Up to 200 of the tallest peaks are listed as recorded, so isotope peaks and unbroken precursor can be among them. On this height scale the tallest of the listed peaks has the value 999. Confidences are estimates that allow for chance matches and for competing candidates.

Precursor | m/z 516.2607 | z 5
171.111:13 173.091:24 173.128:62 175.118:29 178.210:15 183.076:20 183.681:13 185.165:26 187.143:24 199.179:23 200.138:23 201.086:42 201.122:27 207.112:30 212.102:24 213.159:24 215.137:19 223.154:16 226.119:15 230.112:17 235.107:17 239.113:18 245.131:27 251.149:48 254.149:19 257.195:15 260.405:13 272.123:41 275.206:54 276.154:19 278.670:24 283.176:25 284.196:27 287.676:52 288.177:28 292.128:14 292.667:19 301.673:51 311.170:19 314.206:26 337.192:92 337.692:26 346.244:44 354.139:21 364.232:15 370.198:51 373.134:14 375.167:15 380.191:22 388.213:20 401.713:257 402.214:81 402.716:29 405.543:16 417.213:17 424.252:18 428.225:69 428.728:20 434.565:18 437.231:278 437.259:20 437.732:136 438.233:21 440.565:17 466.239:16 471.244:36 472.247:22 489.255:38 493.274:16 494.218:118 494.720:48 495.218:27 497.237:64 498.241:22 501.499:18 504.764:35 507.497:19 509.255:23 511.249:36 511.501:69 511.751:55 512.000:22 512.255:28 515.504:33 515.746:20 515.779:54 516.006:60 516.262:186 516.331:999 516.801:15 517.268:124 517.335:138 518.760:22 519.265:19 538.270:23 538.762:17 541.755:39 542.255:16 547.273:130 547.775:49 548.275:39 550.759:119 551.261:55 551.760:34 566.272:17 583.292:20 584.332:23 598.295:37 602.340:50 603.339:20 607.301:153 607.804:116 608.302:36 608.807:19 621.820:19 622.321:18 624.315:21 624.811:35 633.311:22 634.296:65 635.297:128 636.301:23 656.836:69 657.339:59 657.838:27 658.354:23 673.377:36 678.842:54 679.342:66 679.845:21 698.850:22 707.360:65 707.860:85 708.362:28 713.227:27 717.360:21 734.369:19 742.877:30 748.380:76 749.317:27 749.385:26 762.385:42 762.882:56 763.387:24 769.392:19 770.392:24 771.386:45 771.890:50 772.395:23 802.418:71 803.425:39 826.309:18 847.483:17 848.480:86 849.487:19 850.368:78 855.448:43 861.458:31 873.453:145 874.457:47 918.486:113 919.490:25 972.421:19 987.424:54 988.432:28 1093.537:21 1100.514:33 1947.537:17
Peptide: HIHTLAEAYGATVILHTDHC[+47.9847]AKK 90%
Explained intensity: 60%; Backbone bonds with an ion: 19 of 22; Protein match: Fructose-bisphosphate aldolase (Fjoh_1463, A5FJW7); Location: 89-111; Taxon: Flavobacterium johnsoniae; Order not fixed by the main ion series: H1-I2, H3-T4
Fragment annotation: 437.231 b8++, 401.713 b7++, 516.262 prec^5, 607.301 y10++, 873.453 b8+, 437.732 b8++ isotope, 547.273 b10++, 550.759 y9++, 494.218 y8++, 607.804 y10++ isotope, 337.192 b6++, 707.860 y12++ isotope, 402.214 b7++ isotope, 850.368 y7+, 802.418 b7+, 428.225 b8-H2O++, 656.836 y11++, 634.296 y5+, 707.360 y12++, 497.237 y4+, 173.128 TV-CO internal, 657.339 y11++ isotope, 762.882 y14-NH3++, 551.261 y9++ isotope, 275.206 y2+, 987.424 y8+, 370.198 b3-H2O+, 301.673 b5++, 771.890 y14++ isotope, 602.340 b5+, 547.775 b10++ isotope, 251.149 b2+, 494.720 y8++ isotope, 874.457 b8+ isotope, 771.386 y14++, 346.244 y3+, 855.448 b8-H2O+, 201.086 AE internal, 762.385 y14-H2O++, 272.123 AEA internal, 548.275 b10++ 2nd isotope, 541.755 y9-H2O++, 803.425 b7+ isotope, 489.255 b4+, 598.295 y10-H2O++, 673.377 b6+, 471.244 b4-H2O+, 608.302 y10++ 2nd isotope, 551.760 y9++ 2nd isotope, 1100.514 y9+, 742.877 y13++, 207.112 AY-CO internal, 402.716 b7++ 2nd isotope, 708.362 y12++ 2nd isotope, 988.432 y8+ isotope, 245.131 b4++, 749.317 y6+, 201.122 TV internal, 657.838 y11++ 2nd isotope, 495.218 y8++ 2nd isotope, 314.206 TVI internal, 185.165 VI-CO internal, 337.692 b6++ isotope, 173.091 AT internal, 187.143 TL-CO internal, 213.159 VI internal, 763.387 y14-NH3++ isotope, 212.102 y5+++, 200.138 AK internal, 772.395 y14++ 2nd isotope, 538.270 b10-H2O++, 584.332 b5-H2O+, 698.850 y12-NH3++, 498.241 y4+ isotope, 633.311 b12++, 518.760 b9++, 472.247 b4-H2O+ isotope, 354.139 HTD internal, 624.315 b12-H2O++, 438.233 b8++ 2nd isotope, 1093.537 b10+, 183.076 AE-H2O internal, 603.339 b5+ isotope, 428.728 b8-H2O++ isotope, 608.807 y10++ 3rd isotope, 292.667 b5-H2O++, 519.265 b9++ isotope, 215.137 TL internal, 734.369 y13-NH3++, 239.113 HT internal, 235.107 AY internal, 230.112 GAT internal, 542.255 y9-H2O++ isotope, 223.154 a2+, 364.232 ILH internal, 257.195 y2-H2O+, 375.167 y6++, 292.128 AYG internal

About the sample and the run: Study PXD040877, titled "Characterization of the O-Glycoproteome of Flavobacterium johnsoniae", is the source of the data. This one is from Flavobacterium johnsoniae UW101. Protease: trypsin. Note that the instrument was Orbitrap Fusion Lumos.